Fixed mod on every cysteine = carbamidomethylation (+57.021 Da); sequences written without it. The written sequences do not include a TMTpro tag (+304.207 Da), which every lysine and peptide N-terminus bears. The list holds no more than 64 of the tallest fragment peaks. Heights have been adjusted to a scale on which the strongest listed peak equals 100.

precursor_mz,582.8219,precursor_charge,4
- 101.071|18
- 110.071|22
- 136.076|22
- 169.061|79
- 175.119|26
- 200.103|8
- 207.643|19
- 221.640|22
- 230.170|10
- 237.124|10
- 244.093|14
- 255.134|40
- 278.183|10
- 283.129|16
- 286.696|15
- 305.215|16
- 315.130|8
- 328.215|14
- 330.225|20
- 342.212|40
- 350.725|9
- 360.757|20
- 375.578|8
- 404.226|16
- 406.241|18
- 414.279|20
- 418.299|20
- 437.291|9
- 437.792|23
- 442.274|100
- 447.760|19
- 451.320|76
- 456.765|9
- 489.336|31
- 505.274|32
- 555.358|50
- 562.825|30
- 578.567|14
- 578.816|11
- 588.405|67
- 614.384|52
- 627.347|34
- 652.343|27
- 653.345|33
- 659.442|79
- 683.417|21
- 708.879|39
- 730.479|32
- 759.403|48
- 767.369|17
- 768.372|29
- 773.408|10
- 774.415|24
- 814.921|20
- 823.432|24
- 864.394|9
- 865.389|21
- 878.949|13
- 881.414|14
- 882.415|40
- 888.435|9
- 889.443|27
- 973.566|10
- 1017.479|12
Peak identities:
- 442.27: b1
- 555.36: b2
- 759.40: y10^2
- 342.21: b3^2
- 708.88: y9^2
- 627.35: y8^2
- 562.83: y7^2
- 175.12: y1
- 823.43: y11^2
- 136.08: Imm-Y
- 221.64: b1^2
- 110.07: Imm-H
- 683.42: b3
- 414.28: a1
- 360.76: y3^2
- 814.92: y11-NH3^2
- 447.76: b5-H2O^2
- 101.07: Imm-Q
- 406.24: b4^2
- 305.22: whole tag
- 578.57: precursor-NH3^4
- 878.95: y12-NH3^2
- 578.82: precursor-NH3^4 iso1
- 278.18: b2^2
- 456.77: b5^2
Likeliest peptide: HLQQTYEASMDKLR (prob. 0.99)
Mods: only the fixed ones; Theoretical neutral mass: 2327.2553 Da; Precursor error: +1.4 ppm; Explained intensity: 40%; Cleavages seen: 9 of 13; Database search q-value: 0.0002; Protein: Myocardial zonula adherens protein (Myzap, Q3UIJ9); Organism: Mus musculus; Precursor neutral mass: 2327.258 Da; Order not shown by the fragments: A8-D11, K12-L13

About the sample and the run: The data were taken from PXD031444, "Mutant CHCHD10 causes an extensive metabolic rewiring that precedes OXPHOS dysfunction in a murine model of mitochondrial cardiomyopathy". The biological material was derived from Mus musculus. The study asks how mutant CHCHD10 drives metabolic rewiring and the mitochondrial integrated stress response in the heart before bioenergetic failure. Heart tissue from CHCHD10 knock-in mutant mice and wild-type controls was profiled by proteomics. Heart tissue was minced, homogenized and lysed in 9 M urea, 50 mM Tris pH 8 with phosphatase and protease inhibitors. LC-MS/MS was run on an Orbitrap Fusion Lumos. Protease for the digest: trypsin. Spectra were recorded on Orbitrap Fusion Lumos using HCD fragmentation.